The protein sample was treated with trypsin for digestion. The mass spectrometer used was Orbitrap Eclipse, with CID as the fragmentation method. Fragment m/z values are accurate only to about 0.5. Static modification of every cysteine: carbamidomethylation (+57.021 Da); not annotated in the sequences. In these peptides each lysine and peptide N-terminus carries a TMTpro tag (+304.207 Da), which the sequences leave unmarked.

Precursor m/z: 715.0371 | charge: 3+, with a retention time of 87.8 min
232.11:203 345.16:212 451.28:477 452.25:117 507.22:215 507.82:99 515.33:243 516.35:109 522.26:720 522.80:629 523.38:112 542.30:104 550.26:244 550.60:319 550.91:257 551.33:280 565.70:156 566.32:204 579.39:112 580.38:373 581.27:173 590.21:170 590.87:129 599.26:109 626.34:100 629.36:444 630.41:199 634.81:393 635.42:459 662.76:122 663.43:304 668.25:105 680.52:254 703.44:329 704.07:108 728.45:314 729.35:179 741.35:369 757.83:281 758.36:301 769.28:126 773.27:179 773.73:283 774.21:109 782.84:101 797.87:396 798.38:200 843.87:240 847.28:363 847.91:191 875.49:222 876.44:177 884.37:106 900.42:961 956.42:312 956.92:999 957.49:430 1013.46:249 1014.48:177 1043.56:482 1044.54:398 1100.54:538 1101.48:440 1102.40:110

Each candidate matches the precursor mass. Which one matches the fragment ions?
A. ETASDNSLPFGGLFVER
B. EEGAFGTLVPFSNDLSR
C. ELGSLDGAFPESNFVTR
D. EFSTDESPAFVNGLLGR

EFSTDESPAFVNGLLGR, labeled D.

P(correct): 99%
Fragment matches: {"b15²⁺": 956.92, "b14²⁺": 900.42, "y10²⁺": 522.26, "b7": 1100.54, "y10": 1043.56, "y6": 629.36, "b7 iso1": 1101.48, "y10 iso1": 1044.54, "b9²⁺": 634.81, "y7": 728.45, "b11²⁺": 758.36, "b6": 1013.46, "y5": 515.33, "b13²⁺": 843.87, "y8": 875.49, "y3": 345.16, "y2": 232.11, "y7 iso1": 729.35, "b6 iso1": 1014.48, "y11²⁺": 565.70, "b4": 769.28, "y5 iso1": 516.35, "b8²⁺": 599.26, "b5": 884.37, "b3": 668.25}